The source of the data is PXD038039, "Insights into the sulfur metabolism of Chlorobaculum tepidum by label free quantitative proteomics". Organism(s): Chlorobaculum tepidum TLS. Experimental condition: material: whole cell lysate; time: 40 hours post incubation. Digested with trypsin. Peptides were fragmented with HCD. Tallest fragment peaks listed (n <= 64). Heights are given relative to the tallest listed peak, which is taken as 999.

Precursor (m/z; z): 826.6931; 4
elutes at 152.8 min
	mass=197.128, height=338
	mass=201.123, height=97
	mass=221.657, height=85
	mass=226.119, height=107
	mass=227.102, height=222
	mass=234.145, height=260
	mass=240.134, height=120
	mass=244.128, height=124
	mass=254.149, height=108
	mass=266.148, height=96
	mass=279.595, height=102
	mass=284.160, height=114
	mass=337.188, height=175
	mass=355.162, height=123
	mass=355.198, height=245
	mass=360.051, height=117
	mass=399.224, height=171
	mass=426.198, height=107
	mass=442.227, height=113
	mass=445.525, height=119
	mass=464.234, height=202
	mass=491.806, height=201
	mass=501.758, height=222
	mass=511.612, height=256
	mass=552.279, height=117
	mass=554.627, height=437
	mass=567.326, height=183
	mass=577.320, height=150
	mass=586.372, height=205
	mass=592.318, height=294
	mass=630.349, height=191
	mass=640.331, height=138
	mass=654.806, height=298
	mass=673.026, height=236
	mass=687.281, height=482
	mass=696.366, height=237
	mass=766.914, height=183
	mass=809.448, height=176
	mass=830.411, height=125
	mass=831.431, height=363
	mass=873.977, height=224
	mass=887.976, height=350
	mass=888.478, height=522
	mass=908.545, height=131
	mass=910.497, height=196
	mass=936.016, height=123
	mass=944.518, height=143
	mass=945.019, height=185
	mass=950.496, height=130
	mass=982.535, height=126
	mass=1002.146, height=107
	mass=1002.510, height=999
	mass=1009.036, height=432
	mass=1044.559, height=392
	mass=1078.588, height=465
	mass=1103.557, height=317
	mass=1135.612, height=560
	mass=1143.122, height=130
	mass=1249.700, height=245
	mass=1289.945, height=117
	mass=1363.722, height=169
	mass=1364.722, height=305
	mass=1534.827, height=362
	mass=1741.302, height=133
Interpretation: RTSIKPEVVVGNHDELLEALTPEQAITESK
ID confidence: high
Other possibilities: n/a
PTMs: none
Theoretical neutral mass: 3302.7358 Da
Share of listed intensity explained: 55%
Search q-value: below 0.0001
Precursor neutral mass: 3302.743 Da
Peak assignments: SI internal (201.123), PE internal (227.102), y2 (234.145), KPE-H2O internal (337.188), PEQ internal (355.162), KPE internal (355.198), PEQA internal (426.198), EQAI internal (442.227), y4 (464.234), y9^2 (501.758), b14^3 (511.612), y10^2 (552.279), b15^3 (554.627), y5 (577.320), b5 (586.372), b16^3 (592.318), y6-H2O (630.349), PEQAIT internal (640.331), b18^3 (673.026), b14^2 (766.914), b15^2 (831.431), b16^2 (887.976), b16^2 M+1 (888.478), b17-NH3^2 (936.016), b17^2 (944.518), b17^2 M+1 (945.019), y9 (1002.510), b18^2 (1009.036), b19^2 (1044.559), y10 (1103.557), b21-NH3^2 (1143.122)